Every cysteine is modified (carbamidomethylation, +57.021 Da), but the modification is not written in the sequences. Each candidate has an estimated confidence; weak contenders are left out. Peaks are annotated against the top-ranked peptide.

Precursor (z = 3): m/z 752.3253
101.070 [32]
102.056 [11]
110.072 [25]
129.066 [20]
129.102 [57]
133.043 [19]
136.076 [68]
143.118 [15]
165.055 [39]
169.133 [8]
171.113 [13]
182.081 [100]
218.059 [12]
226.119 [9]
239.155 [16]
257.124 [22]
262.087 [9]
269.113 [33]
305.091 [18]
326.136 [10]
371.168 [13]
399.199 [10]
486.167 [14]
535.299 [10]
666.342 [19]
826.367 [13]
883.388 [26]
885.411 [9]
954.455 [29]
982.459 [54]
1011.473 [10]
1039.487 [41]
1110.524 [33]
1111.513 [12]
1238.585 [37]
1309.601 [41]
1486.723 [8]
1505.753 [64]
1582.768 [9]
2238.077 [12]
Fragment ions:
y1 +Y	182.081
y2 +S	269.113
y3 +G	326.136
y4 +C	486.167
b2 +AV	171.113
b5 +INH	535.299
b6 +M	666.342
b7 +C	826.367
b8 +G	883.388
b9 +V	982.459
b10 +G	1039.487
b11 +A	1110.524
b12 +Q	1238.585
b13 +A	1309.601
b18++	885.411
a2	143.118
internal GA	129.066
internal CG	218.059
internal GAQ	257.124
internal TC	262.087
internal CGS	305.091
imm(Q)	101.070
imm(H)	110.072
imm(C(cam))	133.043
imm(Y)	136.076
Sequence: AVINHMCGVGAQAGQSSTCGSY [0.99]
Mods: only the fixed ones
Monoisotopic mass: 2253.9565 Da
Precursor mass error: -1.1 ppm
Bond coverage: 14 of 21
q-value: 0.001
Order not fixed by the main ion series: A1-V2, I3-H5, G14-T18

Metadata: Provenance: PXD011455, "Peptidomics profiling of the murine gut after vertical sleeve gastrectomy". Species sampled: Mus musculus. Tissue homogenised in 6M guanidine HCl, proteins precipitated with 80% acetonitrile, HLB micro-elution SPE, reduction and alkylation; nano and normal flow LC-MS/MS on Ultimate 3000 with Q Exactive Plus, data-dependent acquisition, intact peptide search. The peptides were analyzed without enzymatic digestion.